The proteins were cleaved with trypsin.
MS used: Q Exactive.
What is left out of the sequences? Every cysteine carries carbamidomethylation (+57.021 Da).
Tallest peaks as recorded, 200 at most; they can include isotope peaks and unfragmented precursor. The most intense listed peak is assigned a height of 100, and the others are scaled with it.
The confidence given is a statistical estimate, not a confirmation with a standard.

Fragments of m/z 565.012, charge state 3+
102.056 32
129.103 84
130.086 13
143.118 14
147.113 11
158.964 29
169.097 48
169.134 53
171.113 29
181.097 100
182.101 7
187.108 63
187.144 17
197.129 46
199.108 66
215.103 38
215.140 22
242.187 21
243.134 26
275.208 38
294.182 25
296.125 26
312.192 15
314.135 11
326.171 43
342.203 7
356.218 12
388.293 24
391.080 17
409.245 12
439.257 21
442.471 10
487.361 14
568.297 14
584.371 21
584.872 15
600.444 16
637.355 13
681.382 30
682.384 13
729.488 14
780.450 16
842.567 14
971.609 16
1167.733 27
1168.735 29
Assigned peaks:
147.113,y1
275.208,y2
388.293,y3
487.361,y4
600.444,y5
729.488,y6
842.567,y7
971.609,y8
1167.733,y10
584.371,y10^2
215.103,b2
129.103,y1-H2O
130.086,y1-NH3
187.108,a2
294.182,internal PTI-H2O
296.125,internal DPT-H2O
312.192,internal PTI
314.135,internal DPT
326.171,internal PVE
342.203,internal VEL
356.218,internal LEL
409.245,internal PTIP
439.257,internal IPVE
568.297,internal PVELE
637.355,internal PTIPVE
681.382,internal PVELEL
102.056,imm E
584.872,y10^2 isotope
682.384,internal PVELEL isotope
1168.735,y10 isotope
Candidate: VDPTIPVELELVIKK
Match probability: 0.99
Lower-ranked matches: -
Mods: none
Formula: C79H137N17O23
Theoretical neutral mass: 1692.0073 Da
Bond coverage: 10 of 14
Measured neutral mass: 1692.014 Da